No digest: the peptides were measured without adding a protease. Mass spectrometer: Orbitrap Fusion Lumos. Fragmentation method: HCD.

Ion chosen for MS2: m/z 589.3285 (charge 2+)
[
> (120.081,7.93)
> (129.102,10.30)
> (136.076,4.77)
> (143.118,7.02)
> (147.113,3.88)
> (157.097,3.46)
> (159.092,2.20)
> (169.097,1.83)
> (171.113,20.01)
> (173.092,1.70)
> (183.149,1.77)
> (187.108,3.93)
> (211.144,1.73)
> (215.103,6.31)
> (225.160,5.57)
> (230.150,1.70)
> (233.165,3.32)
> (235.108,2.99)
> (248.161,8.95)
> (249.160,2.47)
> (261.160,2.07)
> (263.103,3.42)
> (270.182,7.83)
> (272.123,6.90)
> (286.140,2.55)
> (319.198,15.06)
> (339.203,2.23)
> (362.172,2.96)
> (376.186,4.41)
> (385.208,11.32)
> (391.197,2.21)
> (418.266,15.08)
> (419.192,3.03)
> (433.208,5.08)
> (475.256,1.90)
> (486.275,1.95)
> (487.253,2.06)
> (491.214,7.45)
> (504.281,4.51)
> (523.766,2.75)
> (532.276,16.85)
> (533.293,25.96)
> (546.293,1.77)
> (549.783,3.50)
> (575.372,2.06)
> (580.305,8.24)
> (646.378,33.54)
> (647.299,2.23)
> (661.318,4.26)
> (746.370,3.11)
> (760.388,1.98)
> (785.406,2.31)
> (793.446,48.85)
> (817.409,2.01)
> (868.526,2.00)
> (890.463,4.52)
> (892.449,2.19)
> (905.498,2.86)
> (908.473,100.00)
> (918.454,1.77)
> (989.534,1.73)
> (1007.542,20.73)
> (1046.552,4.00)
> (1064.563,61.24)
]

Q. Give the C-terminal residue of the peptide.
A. K (lysine).

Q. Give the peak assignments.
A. y8 908.47; y10 1064.56; y7 793.45; y6 646.38; y5 533.29; y9 1007.54; b2 171.11; b5 532.28; y4 418.27; y3 319.20; b4 385.21; y1-H2O 129.10; y2 248.16; imm. F 120.08; b3 270.18; int. DFID 491.21; a2 143.12; int. GVD 272.12; int. VD 215.10; y8-H2O 890.46; a5 504.28; int. DFI 376.19; y10-H2O 1046.55; int. VD-CO 187.11; y1 147.11; int. GV 157.10; int. DF 263.10; int. FI-CO 233.17; int. GVDF 419.19; int. DF-CO 235.11; int. VDF 362.17; int. DVA 286.14; int. FI 261.16; b7 760.39; int. VDFI 475.26; y9-H2O 989.53; y2-H2O 230.15; int. AT 173.09

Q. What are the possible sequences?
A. LGVDFIDVATK
Assignment confidence: confident, 99%

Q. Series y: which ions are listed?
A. y1, y2, y3, y4, y5, y6, y7, y8, y9 and y10.

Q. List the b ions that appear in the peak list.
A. b2, b3, b4, b5 and b7.

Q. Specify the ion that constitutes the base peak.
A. m/z 908.473 = y8; the last 8 residues (DFIDVATK), charge 1+.

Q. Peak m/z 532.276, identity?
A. You are looking at b5 at m/z 532.276, which corresponds to the first 5 residues (LGVDF), charge 1+.